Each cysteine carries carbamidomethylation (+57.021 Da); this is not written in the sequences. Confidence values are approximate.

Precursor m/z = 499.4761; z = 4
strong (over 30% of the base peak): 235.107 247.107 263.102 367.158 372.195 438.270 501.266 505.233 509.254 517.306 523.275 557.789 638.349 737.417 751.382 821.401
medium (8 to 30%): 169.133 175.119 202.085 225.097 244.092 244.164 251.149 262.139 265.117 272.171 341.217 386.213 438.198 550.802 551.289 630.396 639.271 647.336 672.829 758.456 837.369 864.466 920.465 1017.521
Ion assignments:
175.119 → y1 +R
272.171 → y2 +P
386.213 → y3 +N
523.275 → y4 +H
262.139 → y4++
751.382 → y6 +EV
864.466 → y7 +I
501.266 → y8++ +H
550.802 → y9++ +V
672.829 → y11++ +DE
265.117 → a2
Top hit: EYEDNDEVHIEVHNPR (confident, 99%)
Chemical formula: C84H123N25O32 | Calculated monoisotopic mass: 1993.8766 Da | Error: -0.7 ppm | Share of listed intensity explained: 24% | Bonds covered: 9 of 15 | Protein's organism: Homo sapiens
Likely also present: DFVEAPPPK, 2+, precursor 500.26. Ions: y2 244.164, b2 263.102, y3 341.217, y4 438.270, y6 638.349, y7 737.417

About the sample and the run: The sample analysed here came from Homo sapiens. Recorded for this sample: strain: RPTEC/TERT1; material: renal proximal tubular epithelial cells; genotype: APEX2 only; extract: streptavidin enrichment of biotinylated proteins. The digest was prepared with trypsin. Instrument used: Q Exactive.